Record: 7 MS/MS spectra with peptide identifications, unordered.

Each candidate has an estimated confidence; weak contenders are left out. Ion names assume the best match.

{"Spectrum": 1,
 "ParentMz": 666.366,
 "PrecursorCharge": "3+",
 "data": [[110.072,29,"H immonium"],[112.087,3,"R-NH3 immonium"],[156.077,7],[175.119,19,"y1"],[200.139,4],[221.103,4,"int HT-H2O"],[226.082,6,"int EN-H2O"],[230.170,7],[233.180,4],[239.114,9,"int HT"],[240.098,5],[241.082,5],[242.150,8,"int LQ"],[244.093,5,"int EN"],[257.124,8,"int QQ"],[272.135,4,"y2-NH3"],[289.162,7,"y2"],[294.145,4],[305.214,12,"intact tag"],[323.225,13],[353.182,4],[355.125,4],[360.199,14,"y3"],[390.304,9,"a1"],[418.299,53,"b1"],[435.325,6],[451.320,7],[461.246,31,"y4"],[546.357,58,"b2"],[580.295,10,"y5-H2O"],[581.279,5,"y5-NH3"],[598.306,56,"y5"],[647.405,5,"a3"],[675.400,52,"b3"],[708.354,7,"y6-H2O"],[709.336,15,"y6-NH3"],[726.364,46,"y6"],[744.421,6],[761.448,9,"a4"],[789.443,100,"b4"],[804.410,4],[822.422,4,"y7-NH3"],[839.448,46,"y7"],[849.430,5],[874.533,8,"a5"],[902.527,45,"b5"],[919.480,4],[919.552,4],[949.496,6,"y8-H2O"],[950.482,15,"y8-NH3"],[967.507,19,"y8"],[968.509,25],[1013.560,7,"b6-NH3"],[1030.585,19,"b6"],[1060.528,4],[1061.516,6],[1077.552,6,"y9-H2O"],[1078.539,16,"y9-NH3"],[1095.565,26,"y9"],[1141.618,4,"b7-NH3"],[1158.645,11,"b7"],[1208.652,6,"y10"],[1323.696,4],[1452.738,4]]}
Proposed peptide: [+304.2071]-LQENLQQLQHTANR (prob. 99%)
PTMs: a TMTpro tag on the N-terminus
Source protein: Syntaxin-12 (STX12, A0A9F2R9E0)

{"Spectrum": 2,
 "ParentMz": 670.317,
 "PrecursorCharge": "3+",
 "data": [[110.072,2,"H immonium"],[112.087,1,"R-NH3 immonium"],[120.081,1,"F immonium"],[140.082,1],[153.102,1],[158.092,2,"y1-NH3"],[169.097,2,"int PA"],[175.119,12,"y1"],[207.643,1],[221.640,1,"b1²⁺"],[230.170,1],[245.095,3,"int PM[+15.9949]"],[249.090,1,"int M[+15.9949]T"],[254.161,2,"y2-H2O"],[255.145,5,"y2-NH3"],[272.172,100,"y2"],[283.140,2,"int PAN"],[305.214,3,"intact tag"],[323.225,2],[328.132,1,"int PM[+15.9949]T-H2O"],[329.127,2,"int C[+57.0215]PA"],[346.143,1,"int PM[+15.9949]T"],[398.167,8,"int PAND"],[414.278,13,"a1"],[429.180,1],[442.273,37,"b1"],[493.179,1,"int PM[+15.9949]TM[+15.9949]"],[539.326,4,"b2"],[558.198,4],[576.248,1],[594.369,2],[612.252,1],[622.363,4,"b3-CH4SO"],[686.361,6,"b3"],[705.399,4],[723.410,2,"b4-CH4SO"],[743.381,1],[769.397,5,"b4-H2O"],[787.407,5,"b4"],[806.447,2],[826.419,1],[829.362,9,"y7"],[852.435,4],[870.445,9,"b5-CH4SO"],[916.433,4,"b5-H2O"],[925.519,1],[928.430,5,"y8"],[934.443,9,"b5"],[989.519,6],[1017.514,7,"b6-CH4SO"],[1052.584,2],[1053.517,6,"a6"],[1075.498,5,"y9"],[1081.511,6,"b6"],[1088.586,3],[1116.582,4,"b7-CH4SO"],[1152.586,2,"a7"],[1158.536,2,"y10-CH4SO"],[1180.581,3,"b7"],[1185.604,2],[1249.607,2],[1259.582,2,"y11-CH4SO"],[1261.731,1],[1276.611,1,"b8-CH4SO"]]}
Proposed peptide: [+304.2071]-HPM[+15.9949]TM[+15.9949]FVC[+57.0215]PANDPR (prob. 99%)
PTMs: a TMTpro tag on the N-terminus, oxidation on M3, oxidation on M5 and carbamidomethylation on C8
Source protein: von Willebrand factor (VWF, A0A9F2R5I8)

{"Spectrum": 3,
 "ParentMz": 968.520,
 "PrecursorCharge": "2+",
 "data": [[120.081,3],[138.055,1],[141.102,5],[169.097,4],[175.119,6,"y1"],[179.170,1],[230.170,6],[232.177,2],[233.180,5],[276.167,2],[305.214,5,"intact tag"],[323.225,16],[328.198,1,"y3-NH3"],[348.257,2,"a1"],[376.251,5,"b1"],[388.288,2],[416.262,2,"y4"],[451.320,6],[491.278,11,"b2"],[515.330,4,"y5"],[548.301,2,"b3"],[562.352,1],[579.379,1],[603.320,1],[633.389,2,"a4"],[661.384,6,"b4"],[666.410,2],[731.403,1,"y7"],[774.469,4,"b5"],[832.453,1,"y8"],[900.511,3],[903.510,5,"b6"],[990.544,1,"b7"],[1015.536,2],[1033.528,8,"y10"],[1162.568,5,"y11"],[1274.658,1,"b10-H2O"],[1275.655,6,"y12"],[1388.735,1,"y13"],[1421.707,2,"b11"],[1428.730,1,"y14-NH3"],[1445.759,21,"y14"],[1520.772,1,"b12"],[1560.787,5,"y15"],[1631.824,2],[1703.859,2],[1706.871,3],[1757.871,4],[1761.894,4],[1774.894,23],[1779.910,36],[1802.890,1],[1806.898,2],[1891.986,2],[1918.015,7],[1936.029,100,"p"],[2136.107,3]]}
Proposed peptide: [+304.2071]-ADGLLESNTSEVAGLR (prob. 99%)
PTMs: a TMTpro tag on the N-terminus
Source protein: Golgin subfamily A member 2 (GOLGA2, A0A9F2R2V6)

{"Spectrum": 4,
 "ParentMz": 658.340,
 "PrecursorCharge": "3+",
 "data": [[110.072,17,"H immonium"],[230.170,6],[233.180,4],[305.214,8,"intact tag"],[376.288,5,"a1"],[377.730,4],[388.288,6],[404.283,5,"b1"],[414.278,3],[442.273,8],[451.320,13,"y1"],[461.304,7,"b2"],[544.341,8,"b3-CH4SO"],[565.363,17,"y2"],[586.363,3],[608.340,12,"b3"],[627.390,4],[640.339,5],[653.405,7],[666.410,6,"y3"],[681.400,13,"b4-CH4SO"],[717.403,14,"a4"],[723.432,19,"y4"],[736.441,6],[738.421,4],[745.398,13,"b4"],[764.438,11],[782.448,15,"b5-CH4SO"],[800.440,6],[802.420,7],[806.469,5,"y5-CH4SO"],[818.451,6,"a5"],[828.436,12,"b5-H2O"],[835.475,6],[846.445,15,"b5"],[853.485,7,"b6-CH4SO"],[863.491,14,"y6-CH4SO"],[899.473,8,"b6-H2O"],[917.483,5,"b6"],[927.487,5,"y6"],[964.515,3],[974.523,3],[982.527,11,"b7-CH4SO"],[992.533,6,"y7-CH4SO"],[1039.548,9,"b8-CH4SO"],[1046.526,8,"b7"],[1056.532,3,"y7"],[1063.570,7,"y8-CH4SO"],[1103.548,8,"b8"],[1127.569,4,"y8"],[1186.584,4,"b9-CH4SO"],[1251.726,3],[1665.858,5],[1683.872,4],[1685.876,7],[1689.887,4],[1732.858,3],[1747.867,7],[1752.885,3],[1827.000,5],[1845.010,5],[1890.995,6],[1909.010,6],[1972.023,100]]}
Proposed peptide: [+304.2071]-VGM[+15.9949]HTAEGM[+15.9949]GTNK[+304.2071] (prob. 99%)
PTMs: a TMTpro tag on the N-terminus, oxidation on M3, oxidation on M9 and a TMTpro tag on K13
Source protein: Double-stranded RNA-binding protein Staufen homolog 1 (STAU1, A0A9F3QTH4)

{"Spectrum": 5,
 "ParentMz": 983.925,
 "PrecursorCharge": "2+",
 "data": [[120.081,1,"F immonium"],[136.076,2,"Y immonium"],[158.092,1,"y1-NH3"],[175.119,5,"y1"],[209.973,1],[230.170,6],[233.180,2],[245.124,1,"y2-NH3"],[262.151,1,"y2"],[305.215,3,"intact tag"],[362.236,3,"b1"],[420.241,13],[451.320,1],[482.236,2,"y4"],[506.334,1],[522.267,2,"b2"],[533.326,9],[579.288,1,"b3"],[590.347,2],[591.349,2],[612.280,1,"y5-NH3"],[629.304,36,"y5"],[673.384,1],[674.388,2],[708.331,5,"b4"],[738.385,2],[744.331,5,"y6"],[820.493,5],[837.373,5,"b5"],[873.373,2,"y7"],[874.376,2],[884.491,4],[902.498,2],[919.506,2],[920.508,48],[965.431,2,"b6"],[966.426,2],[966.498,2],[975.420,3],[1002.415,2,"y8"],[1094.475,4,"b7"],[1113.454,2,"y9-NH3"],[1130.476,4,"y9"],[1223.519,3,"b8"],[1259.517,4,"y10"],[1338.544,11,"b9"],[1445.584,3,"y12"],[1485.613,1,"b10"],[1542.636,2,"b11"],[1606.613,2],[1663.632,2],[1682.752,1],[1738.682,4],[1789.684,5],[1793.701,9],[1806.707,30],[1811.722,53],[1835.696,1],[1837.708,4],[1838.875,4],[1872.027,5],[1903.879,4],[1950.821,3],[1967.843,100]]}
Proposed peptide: [+304.2071]-GC[+57.0215]GEEQEEDFGYSR (prob. 99%)
PTMs: a TMTpro tag on the N-terminus and carbamidomethylation on C2
Source protein: Mitochondrial inner membrane protease ATP23 (ATP23, A0A9F2WIJ4)

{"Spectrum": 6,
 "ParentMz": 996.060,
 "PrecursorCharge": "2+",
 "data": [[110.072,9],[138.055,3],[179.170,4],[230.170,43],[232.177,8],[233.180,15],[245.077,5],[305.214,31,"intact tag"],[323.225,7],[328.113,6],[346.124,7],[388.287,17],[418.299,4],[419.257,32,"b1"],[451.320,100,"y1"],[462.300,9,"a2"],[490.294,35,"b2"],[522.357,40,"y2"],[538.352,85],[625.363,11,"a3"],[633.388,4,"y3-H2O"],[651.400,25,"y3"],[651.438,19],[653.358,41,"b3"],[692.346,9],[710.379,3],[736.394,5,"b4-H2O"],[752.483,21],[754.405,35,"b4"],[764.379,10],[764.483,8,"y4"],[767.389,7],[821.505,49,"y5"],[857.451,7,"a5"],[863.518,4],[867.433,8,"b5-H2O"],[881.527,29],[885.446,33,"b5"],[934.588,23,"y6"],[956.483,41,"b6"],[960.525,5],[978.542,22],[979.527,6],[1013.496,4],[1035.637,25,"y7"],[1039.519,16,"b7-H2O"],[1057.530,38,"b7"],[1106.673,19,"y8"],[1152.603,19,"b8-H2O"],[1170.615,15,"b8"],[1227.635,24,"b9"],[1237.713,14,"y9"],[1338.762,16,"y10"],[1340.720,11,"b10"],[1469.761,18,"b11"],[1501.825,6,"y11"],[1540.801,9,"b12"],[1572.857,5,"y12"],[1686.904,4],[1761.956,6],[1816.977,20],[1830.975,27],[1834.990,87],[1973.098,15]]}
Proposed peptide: [+304.2071]-NAYTMATLGLEAK[+304.2071] (prob. 99%)
PTMs: a TMTpro tag on the N-terminus and a TMTpro tag on K13
Source protein: Plasmalemma vesicle-associated protein (PLVAP, A0A9F2R7M7)

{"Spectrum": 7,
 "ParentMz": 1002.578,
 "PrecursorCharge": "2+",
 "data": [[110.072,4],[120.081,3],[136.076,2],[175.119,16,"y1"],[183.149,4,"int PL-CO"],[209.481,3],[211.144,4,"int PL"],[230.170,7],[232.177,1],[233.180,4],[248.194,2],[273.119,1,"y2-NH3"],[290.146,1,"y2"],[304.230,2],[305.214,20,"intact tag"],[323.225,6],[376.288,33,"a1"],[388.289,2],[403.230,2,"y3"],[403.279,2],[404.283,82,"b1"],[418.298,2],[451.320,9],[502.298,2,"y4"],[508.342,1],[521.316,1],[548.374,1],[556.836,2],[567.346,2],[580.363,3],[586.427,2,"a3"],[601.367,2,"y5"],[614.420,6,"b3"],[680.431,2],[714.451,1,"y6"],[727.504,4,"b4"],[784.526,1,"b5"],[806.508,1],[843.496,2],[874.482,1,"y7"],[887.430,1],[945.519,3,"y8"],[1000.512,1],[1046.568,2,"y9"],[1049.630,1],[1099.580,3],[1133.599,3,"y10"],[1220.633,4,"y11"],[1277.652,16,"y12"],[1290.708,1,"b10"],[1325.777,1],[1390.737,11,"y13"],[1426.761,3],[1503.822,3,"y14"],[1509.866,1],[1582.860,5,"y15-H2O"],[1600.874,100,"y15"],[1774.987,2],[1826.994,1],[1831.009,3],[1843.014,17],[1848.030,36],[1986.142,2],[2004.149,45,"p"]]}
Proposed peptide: [+304.2071]-VPLLGSSTAC[+57.0215]IVVLDR (prob. 99%)
PTMs: a TMTpro tag on the N-terminus and carbamidomethylation on C10
Source protein: Protein phosphatase (PPTC7, A0A9F5MPR5)

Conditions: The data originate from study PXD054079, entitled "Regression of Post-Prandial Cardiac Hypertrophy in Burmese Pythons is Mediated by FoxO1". Species of origin: Python bivittatus. Proteolysis was carried out with trypsin. Spectra from Q Exactive HF-X. Peaks come from MaxQuant's processed lists, in which most multiply charged fragments are given as 1+.